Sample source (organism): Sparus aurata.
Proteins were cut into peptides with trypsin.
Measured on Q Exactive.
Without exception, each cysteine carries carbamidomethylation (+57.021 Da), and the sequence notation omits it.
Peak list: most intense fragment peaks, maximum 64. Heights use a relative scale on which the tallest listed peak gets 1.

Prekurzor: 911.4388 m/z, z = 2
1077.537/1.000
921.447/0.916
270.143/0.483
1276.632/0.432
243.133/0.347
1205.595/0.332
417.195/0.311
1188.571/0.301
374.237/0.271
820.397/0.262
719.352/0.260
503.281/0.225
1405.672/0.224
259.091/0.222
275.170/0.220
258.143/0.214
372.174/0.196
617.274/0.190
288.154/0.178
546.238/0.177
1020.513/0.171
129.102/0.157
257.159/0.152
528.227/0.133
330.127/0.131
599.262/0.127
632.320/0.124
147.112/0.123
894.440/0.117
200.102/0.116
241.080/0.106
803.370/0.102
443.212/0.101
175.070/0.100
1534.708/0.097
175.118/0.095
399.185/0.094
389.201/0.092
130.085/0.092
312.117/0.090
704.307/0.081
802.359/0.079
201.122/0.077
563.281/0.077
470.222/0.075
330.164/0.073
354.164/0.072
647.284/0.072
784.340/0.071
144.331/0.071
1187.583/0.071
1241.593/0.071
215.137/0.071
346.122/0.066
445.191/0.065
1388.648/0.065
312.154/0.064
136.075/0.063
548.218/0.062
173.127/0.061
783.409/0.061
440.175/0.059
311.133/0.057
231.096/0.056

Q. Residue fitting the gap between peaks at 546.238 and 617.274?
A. Spacing 71.036 -> alanine (A), residue mass 71.037.

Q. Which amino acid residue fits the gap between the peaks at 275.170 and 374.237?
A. Gap 99.067: valine (V), residue mass 99.068.

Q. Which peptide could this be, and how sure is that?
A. SSLEEAQGVTTSEEVQK
Confidence in the match: confident

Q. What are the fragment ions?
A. y1-H2O 129.10; y1-NH3 130.09; y1 147.11; int(SL-CO) 173.13; b2 175.07; int(AQ) 200.10; int(SL) 201.12; int(LE-CO) 215.14; int(EE-CO) 231.10; int(EE-H2O) 241.08; int(LE) 243.13; y2-H2O 257.16; y2-NH3 258.14; int(EE) 259.09; b3-H2O 270.14; y2 275.17; b3 288.15; int(EEA-H2O) 312.12; int(SLE-H2O) 312.15; int(EEA) 330.13; int(SLE) 330.16; int(SEE) 346.12; int(LEE-H2O) 354.16; int(LEE) 372.17; y3 374.24; a4 389.20; b4-H2O 399.19; b4 417.20; int(LEEA) 443.21; int(SEEV) 445.19; y4 503.28; b5-H2O 528.23; b5 546.24; b6-H2O 599.26; b6 617.27; y5 632.32; y6 719.35; b8-H2O 784.34; b8 802.36; y7-NH3 803.37; y7 820.40; y8 921.45; y9 1020.51; y10 1077.54; y11-H2O 1187.58; y11-NH3 1188.57; y11 1205.60; y12 1276.63; y13-NH3 1388.65; y13 1405.67; y14 1534.71

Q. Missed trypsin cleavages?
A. Missed cleavages: none.

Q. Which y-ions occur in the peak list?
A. y1, y2, y3, y4, y5, y6, y7, y8, y9, y10, y11, y12, y13 and y14.